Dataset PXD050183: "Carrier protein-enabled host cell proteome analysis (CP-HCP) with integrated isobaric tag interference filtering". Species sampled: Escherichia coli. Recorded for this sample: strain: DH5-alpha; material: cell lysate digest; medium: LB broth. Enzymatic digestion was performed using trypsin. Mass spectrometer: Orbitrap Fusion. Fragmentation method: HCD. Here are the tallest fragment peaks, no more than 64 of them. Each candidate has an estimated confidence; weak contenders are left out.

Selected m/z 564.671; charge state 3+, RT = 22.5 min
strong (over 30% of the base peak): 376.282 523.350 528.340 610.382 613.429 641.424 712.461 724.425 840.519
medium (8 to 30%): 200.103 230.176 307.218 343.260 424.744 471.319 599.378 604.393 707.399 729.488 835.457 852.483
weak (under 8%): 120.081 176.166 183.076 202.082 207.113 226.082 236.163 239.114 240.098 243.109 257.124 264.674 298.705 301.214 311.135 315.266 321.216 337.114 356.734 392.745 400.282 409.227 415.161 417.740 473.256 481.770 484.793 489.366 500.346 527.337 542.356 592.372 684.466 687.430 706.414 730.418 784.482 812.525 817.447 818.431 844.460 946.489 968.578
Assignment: (tmt)-LQGIAQQNSFK(tmt) (99%)
Formula: C70[13C]8H128N18[15N]2O21
Monoisotopic mass: 1690.9772 Da
Share of listed intensity explained: 76%
Measured neutral mass: 1690.991 Da
Peaks accounted for:
ion	m/z
b4	641.424
b3	528.340
y1	376.282
b5	712.461
y2	523.350
y3	610.382
y4	724.425
a4	613.429
b6	840.519
b2	471.319
int AQ	200.103
y5-NH3	835.457
y4-NH3	707.399
b1	343.260
y5	852.483
y5-H2O²⁺	417.740
a6	812.525
a5	684.466
a1	315.266
b7	968.578
y4-H2O	706.414
y3-H2O	592.372
y6-H2O²⁺	481.770
a3	500.346
Imm-F	120.081
int NS	202.082
int QQ	257.124
int QN	243.109
Likely interfering peptide: (tmt)-AVAAGMNPM(ox)DLK(tmt) (3+, m/z 564.65): b2 400.282, y2 489.366, b4 542.356, b5 599.378, y3 604.393, b6 730.418, b7 844.460